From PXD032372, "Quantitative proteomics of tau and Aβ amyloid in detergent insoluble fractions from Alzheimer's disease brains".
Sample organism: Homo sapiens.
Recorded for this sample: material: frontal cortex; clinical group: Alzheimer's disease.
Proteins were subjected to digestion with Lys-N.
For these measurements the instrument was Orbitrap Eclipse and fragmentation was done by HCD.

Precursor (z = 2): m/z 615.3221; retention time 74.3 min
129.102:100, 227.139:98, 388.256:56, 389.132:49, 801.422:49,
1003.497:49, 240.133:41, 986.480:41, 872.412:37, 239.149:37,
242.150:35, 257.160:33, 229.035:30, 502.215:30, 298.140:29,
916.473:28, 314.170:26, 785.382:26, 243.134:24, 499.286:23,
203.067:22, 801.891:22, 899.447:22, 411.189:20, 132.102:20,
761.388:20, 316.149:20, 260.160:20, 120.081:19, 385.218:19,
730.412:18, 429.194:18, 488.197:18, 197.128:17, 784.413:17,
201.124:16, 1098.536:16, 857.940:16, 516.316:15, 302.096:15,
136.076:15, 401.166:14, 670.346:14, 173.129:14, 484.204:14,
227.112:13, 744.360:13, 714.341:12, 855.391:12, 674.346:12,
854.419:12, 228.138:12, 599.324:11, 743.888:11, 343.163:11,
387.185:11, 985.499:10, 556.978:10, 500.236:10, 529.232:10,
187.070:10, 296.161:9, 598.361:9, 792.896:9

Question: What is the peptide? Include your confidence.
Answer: (ac)-ALSDADVQKQI
Reliability: 99%
Lower-ranked matches: nothing close

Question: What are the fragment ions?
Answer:
y1: 132.10
y2: 260.16
y3: 388.26
y4: 516.32
y6: 730.41
y8: 916.47
y9: 1003.50
b2: 227.14
b3: 314.17
b4: 429.19
b5: 500.24
b10: 1098.54
y2-H2O: 242.15
y2-NH3: 243.13
y4-NH3: 499.29
y5-NH3: 598.36
y7-NH3: 784.41
y8-NH3: 899.45
y9-H2O: 985.50
y9-NH3: 986.48
b3-H2O: 296.16
b4-H2O: 411.19
internal LSD-H2O: 298.14
internal DAD: 302.10
internal LSD: 316.15
internal DVQ: 343.16
internal QKQ: 385.22
internal LSDA: 387.19
internal SDAD: 389.13
internal DADV: 401.17

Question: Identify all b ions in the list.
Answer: b2, b3, b4, b5 and b10.